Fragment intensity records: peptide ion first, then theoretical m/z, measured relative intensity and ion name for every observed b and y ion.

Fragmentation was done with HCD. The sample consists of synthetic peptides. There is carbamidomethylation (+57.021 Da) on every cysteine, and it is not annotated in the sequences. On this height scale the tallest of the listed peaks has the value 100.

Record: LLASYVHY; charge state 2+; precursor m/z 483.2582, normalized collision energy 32
227.175 31 b2,
298.213 2 b3,
319.140 100 y2,
418.208 14 y3,
581.272 6 y4,
668.304 16 y5,
739.341 53 y6,
852.425 11 y7

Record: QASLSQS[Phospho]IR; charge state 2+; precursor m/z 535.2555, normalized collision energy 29
175.119 40 y1,
200.103 38 b2,
287.135 11 b3,
288.203 34 y2,
335.650 5 y5^2,
392.192 5 y6^2,
455.201 20 y3,
583.260 4 y4,
670.292 100 y5,
783.376 17 y6,
941.445 12 y8

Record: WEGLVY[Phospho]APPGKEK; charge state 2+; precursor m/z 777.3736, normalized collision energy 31
147.113 5 y1,
276.155 5 y2,
316.129 22 b2,
373.151 30 b3,
461.272 4 y4,
485.226 3 y8^2,
486.235 7 b4,
534.760 10 y9^2,
558.325 15 y5,
585.303 4 b5,
591.302 3 y10^2,
619.813 11 y11^2,
655.377 100 y6,
684.334 4 y12^2,
726.414 26 y7,
828.333 1 b6,
899.370 5 b7,
969.444 46 y8,
1068.513 42 y9,
1181.597 6 y10,
1238.618 35 y11,
1367.661 3 y12